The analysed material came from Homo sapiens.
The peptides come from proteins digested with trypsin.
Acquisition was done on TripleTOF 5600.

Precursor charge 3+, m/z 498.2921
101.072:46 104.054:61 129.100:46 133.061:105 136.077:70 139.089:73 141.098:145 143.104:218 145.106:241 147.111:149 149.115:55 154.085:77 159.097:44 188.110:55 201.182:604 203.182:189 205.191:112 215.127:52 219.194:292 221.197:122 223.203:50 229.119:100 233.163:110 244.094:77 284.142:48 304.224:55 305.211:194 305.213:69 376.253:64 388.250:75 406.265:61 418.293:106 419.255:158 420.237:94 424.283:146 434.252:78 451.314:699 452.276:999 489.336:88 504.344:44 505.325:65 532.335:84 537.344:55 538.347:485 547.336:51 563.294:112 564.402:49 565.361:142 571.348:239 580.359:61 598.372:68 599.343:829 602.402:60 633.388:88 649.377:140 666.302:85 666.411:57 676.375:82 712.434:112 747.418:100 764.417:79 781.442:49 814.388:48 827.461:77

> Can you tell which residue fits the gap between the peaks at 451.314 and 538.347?
Gap: 87.033 | Match: serine (S) | Residue mass: 87.032

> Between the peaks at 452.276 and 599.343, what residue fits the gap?
The step is 147.067; phenylalanine (F) has residue mass 147.068 and matches it.

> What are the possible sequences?
(+304.21)-FFIDQSK(+304.21) - 99%

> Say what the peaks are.
452.276 [b1], 599.343 [b2], 451.314 [y1], 538.347 [y2], 571.348 [a2], 305.211 [intact tag], 424.283 [a1], 649.377 [y3-NH3], 712.434 [b3], 229.119 [int. ID], 764.417 [y4-NH3], 244.094 [int. DQ], 827.461 [b4], 666.411 [y3], 781.442 [y4], 101.072 [immonium Q]

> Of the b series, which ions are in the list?
b1, b2, b3 and b4.